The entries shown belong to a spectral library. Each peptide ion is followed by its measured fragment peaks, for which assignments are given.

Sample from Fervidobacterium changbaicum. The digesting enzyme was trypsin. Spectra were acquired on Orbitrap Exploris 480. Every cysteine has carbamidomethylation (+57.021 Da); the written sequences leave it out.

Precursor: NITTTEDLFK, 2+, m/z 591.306
120.080 ... 13 <imm F>
128.862 ... 2
129.066 ... 2
129.102 ... 12 <y1-H2O>
130.086 ... 5 <y1-NH3>
133.043 ... 2
136.075 ... 9
141.102 ... 8
143.117 ... 2
143.697 ... 1
147.112 ... 8 <y1>
155.118 ... 14
157.133 ... 4
171.114 ... 2
175.119 ... 4
183.113 ... 14
185.091 ... 2 <TT-H2O internal>
187.107 ... 2
187.142 ... 3 <IT-CO internal>
197.128 ... 4 <IT-H2O internal>
200.139 ... 100 <a2>
203.103 ... 3 <TT internal>
215.139 ... 7 <IT internal>
216.099 ... 2
226.542 ... 26
226.574 ... 7
228.134 ... 16 <b2>
229.155 ... 4
251.252 ... 1
272.170 ... 3
276.098 ... 2
294.181 ... 8 <y2>
329.181 ... 4 <b3>
346.125 ... 5 <TED internal>
407.267 ... 8 <y3>
431.213 ... 2
447.169 ... 3 <TTED internal>
512.203 ... 3
522.290 ... 5 <y4>
524.244 ... 2
527.259 ... 4
530.204 ... 2
531.273 ... 4 <b5>
532.898 ... 2
548.219 ... 6
633.322 ... 2 <y5-H2O>
643.294 ... 5 <b6-NH3>
651.336 ... 4 <y5>
661.300 ... 4
690.344 ... 2
752.376 ... 8 <y6>
775.357 ... 2
808.370 ... 2
849.402 ... 2
853.426 ... 11 <y7>
892.434 ... 3
918.466 ... 3
919.455 ... 3
936.469 ... 3 <y8-H2O>
954.474 ... 44 <y8>
1077.539 ... 5
Probability: 99%

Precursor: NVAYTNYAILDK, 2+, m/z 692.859
120.081 ... 5
127.087 ... 7
129.102 ... 6 <y1-H2O>
133.043 ... 2
136.076 ... 15 <imm Y>
141.102 ... 12
143.118 ... 2
147.113 ... 5 <y1>
169.097 ... 14
175.119 ... 5
183.149 ... 3
186.123 ... 100 <a2>
197.093 ... 3 <b2-NH3>
201.125 ... 2
207.113 ... 5 <AY-CO internal>
214.118 ... 48 <b2>
216.098 ... 4 <TN internal>
226.117 ... 4
226.552 ... 20
229.155 ... 7
235.108 ... 3 <AY internal>
240.134 ... 3
257.162 ... 2 <a3>
258.145 ... 3
262.139 ... 9 <y2>
267.145 ... 3 <b3-H2O>
268.129 ... 4 <b3-NH3>
276.102 ... 2
278.113 ... 2 <NY internal>
285.156 ... 23 <b3>
349.151 ... 2 <NYA internal>
369.226 ... 4
375.224 ... 10 <y3>
379.162 ... 4 <YTN internal>
405.179 ... 2
416.172 ... 2
432.187 ... 2
433.171 ... 3
450.197 ... 6 <AYTN internal>
462.231 ... 3 <NYAI internal>
488.309 ... 8 <y4>
521.240 ... 2
531.272 ... 6
546.263 ... 2
559.344 ... 8 <y5>
563.281 ... 3
585.266 ... 2
613.259 ... 5
649.257 ... 2
666.284 ... 2
667.271 ... 2
684.303 ... 5
722.406 ... 5 <y6>
726.356 ... 3
797.387 ... 3
836.446 ... 7 <y7>
937.494 ... 13 <y8>
1093.674 ... 2
1100.564 ... 14 <y9>
1102.587 ... 2
1154.584 ... 2 <y10-NH3>
1171.599 ... 22 <y10>
1280.649 ... 3
1281.633 ... 2
Probability: 99%